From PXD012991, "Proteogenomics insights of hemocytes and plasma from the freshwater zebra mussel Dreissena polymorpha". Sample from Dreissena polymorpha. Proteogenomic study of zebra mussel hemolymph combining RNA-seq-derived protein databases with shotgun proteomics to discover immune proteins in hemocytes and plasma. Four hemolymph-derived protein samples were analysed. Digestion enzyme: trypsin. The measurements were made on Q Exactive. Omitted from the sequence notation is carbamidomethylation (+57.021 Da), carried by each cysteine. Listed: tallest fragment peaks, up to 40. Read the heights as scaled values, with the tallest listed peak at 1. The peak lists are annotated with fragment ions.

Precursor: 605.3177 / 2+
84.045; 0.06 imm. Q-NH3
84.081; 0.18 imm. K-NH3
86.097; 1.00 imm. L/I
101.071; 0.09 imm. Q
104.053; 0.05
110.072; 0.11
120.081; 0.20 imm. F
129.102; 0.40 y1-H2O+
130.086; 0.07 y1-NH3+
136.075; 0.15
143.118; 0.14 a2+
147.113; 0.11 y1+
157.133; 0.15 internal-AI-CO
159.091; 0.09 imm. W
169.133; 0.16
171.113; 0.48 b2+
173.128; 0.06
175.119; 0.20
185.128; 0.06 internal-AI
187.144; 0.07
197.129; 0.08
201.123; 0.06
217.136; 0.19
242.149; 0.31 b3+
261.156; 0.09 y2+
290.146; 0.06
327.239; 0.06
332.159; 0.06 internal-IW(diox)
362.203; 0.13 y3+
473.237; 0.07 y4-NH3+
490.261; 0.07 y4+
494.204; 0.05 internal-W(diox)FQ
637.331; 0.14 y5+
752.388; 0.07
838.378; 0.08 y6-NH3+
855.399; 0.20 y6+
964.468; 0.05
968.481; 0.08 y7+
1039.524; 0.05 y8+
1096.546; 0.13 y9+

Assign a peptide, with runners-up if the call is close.
#1 LGAIW(diox)FQTNK [90%]

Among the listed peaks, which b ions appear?
b2 and b3.

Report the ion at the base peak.
m/z 86.097 is labelled imm. L/I, which refers to the immonium ion of leucine or isoleucine.